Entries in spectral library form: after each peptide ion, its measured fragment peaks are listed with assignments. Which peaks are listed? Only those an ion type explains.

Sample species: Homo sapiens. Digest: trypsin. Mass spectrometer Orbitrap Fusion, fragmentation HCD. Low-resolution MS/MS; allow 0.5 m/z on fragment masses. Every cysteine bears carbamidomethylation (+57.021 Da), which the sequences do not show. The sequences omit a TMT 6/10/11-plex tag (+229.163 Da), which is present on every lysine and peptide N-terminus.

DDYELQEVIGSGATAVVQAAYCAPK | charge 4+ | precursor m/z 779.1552
> 376.42=49 <y1>
> 377.25=12 <y1 isotope>
> 433.42=23 <b5^2+>
> 473.38=100 <y2>
> 474.44=24 <y2 isotope>
> 544.48=32 <y3>
> 561.96=22 <b7^2+>
> 704.58=20 <y4>
> 752.46=54 <b4>
> 753.43=22 <b4 isotope>
> 849.57=13 <y5-H2O>
> 865.54=33 <b5>
> 867.62=35 <y5>
> 868.58=19 <y5 isotope>
> 938.56=24 <y6>
> 993.67=14 <b6>
> 1009.65=12 <y7>
> 1122.73=34 <b7>
> 1123.75=23 <b7 isotope>
> 1221.75=20 <b8>
> 1222.75=17 <b8 isotope>
P(correct): 0.99

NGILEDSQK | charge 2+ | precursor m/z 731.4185
> 344.25=33 <b1>
> 376.36=87 <y1>
> 401.36=51 <b2>
> 486.39=41 <a3 or y2-H2O>
> 514.45=59 <b3>
> 591.53=100 <y3>
> 627.49=30 <b4>
> 706.48=40 <y4>
> 756.62=25 <b5>
> 835.62=28 <y5>
> 871.58=70 <b6>
> 948.68=46 <y6>
> 1086.73=28 <b8>
> 1118.82=35 <y8>
> 1119.74=20 <y8 isotope>
P(correct): 0.99

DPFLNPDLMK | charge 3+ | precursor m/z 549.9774
> 345.25=27 <b1>
> 376.34=100 <y1>
> 377.34=17 <y1 isotope>
> 416.95=19 <y5^2+>
> 442.33=22 <b2>
> 489.39=48 <y2-H2O>
> 507.45=61 <y2>
> 561.52=21 <a3>
> 589.41=71 <b3>
> 602.47=58 <y3-H2O>
> 620.52=48 <y3>
> 621.51=12 <y3 isotope>
> 674.53=18 <a4>
> 702.57=50 <b4>
> 703.49=11 <b4 isotope>
> 717.56=19 <y4-H2O>
> 735.54=28 <y4>
> 816.58=94 <b5>
> 817.60=27 <b5 isotope>
> 832.59=30 <y5>
P(correct): 0.99

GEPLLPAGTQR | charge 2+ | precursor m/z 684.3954
> 175.10=34 <y1>
> 287.20=19 <b1>
> 388.26=30 <a2>
> 416.30=64 <b2>
> 598.46=22 <a4>
> 612.43=25 <y6-NH3>
> 626.51=48 <b4>
> 629.44=37 <y6>
> 711.63=16 <a5>
> 739.58=57 <b5>
> 907.68=15 <b7>
> 952.69=100 <y9>
P(correct): 0.99

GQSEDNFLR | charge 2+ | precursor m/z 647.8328
> 120.19=36 <immonium F>
> 158.11=18 <y1-NH3>
> 175.14=96 <y1>
> 271.25=16 <y2-NH3>
> 287.20=19 <b1>
> 415.35=15 <b2>
> 531.39=22 <y4-H2O>
> 549.40=100 <y4>
> 631.48=30 <b4>
> 639.07=24 <precursor-H2O^2+>
> 664.49=16 <y5>
> 746.46=82 <b5>
> 860.52=67 <b6>
> 979.61=22 <a7>
> 1007.60=34 <b7>
> 1120.76=27 <b8>
P(correct): 0.99